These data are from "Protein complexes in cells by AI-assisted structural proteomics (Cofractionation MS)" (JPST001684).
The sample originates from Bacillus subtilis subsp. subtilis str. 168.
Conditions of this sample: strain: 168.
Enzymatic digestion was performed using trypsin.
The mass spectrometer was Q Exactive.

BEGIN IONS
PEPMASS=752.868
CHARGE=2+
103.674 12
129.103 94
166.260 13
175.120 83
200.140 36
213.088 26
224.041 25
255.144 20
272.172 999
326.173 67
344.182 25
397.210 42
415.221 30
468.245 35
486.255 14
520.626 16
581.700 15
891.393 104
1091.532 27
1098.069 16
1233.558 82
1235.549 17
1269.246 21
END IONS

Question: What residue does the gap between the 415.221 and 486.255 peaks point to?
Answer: The gap comes to 71.034. The residue that fits is alanine (A), residue mass 71.037.

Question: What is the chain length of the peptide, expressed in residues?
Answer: Residues: 13.

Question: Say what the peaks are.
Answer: 175.120 (y1 +R), 272.172 (y2 +P), 891.393 (y7), 344.182 (b3 +ETL), 415.221 (b4 +A), 486.255 (b5 +A), 1233.558 (b11), 255.144 (y2-NH3), 213.088 (b2-H2O), 326.173 (b3-H2O), 397.210 (b4-H2O), 468.245 (b5-H2O), 200.140 (int AK)

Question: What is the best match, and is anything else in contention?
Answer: ETLAAKPDEYDPR
Conf.: confident

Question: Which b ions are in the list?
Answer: b3, b4, b5 and b11.

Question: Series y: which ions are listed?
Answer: y1, y2 and y7.

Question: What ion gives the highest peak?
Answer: m/z 272.172, ion y2, the last 2 residues (PR), charge 1+.

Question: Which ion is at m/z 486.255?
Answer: The peak at m/z 486.255 is assigned to b5, which represents the first 5 residues (ETLAA), charge 1+.